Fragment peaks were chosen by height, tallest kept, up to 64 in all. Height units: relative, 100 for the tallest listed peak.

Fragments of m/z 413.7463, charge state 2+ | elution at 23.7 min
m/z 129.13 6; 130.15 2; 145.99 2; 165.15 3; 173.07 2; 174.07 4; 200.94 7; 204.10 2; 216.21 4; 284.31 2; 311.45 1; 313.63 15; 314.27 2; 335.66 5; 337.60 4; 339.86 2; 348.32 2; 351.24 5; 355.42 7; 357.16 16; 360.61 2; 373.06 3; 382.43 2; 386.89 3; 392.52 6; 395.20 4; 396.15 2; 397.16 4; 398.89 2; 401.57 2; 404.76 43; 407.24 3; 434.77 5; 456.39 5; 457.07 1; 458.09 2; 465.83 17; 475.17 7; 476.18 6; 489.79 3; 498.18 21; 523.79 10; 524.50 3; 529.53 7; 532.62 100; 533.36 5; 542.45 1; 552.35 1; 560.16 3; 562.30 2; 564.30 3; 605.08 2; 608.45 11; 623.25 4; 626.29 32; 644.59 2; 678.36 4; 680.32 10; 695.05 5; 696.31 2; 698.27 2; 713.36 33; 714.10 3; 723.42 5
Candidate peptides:
1) ISKFFGK (near certain, 99%)
Modified residues: none
Elemental formula: C41H63N9O9
Calculated monoisotopic mass: 825.4749 Da
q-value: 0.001
Protein: Heat shock 70 kDa protein 4 (HSPA4, P34932)
Neutral mass: 825.478 Da
Residues whose order the peaks leave open: none
Peak annotations:
m/z 404.76: prec-H2O 2+
m/z 713.36: y6
m/z 626.29: y5
m/z 498.18: y4
m/z 357.16: y6 2+
m/z 313.63: y5 2+
m/z 680.32: b6
m/z 129.13: y1-H2O
m/z 351.24: y3
m/z 623.25: b5
m/z 204.10: y2
m/z 173.07: a2

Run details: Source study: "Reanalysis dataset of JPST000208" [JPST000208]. Sampled organism(s): Homo sapiens. SILAC-labelled cell lysates (SW480 light, SW620 heavy) mixed, digested, separated by strong cation exchange fractionation followed by reversed-phase nanoLC-MS/MS with CID on an LTQ Orbitrap Velos. Sample conditions: material: cultured cells; health: colorectal cancer; mixed cell lines: SW480 (non-metastatic) and SW620 (metastatic). Digestion protease: trypsin. Instrument | LTQ Orbitrap Velos. MS2 resolution: low (0.5 m/z tolerance).